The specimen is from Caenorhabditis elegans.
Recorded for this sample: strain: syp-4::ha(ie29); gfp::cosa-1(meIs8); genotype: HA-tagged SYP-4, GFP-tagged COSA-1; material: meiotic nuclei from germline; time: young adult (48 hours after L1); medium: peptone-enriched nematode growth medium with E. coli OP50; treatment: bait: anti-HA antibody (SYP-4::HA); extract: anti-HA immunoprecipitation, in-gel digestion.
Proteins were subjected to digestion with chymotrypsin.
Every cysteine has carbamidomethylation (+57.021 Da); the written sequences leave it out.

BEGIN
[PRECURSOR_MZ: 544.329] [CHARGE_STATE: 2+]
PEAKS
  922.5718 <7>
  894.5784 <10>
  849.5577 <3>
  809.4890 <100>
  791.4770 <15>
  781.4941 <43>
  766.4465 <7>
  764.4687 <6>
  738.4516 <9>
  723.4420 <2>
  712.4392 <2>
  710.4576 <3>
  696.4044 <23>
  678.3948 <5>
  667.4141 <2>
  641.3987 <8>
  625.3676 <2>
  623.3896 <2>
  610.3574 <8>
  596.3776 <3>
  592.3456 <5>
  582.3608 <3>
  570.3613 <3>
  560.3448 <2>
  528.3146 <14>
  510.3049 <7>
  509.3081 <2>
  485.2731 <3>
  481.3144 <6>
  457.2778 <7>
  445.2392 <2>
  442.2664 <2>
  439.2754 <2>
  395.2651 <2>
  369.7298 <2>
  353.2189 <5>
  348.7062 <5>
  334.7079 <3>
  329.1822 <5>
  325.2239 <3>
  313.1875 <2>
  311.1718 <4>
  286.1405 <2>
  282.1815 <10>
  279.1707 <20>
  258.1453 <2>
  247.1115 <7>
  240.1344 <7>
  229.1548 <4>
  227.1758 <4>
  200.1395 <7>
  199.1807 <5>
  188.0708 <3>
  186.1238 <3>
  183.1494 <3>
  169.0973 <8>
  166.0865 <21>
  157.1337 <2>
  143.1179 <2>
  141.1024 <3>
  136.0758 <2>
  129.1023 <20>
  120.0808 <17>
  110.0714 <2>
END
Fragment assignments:
  809.49 b8+
  781.49 a8+
  696.40 b7+
  166.09 y1+
  279.17 y2+
  120.08 immonium F
  791.48 b8-H2O+
  528.31 b5+
  282.18 internal PAI
  894.58 a9+
  169.10 internal AP
  510.30 b5-H2O+
  240.13 internal APA
  457.28 b4+
  200.14 b2+
  922.57 b9+
  678.39 b7-H2O+
  329.18 b3+
  348.71 b7++
  199.18 internal II-CO
  353.22 internal APAI
  311.17 b3-H2O+
  227.18 internal II
  141.10 internal AP-CO
  625.37 b6+
  313.19 b6++
  258.15 internal KE
  560.34 y5+
  395.27 internal PAII
Best candidate: AKEKAPAIIF (almost certain, 99%)
Mods: none | Elemental formula: C52H86N12O13 | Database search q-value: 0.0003 | Protein match: 26S protease regulatory subunit 6A (rpt-5, O76371) | Organism: Caenorhabditis elegans | Order taken from the database: A1-K2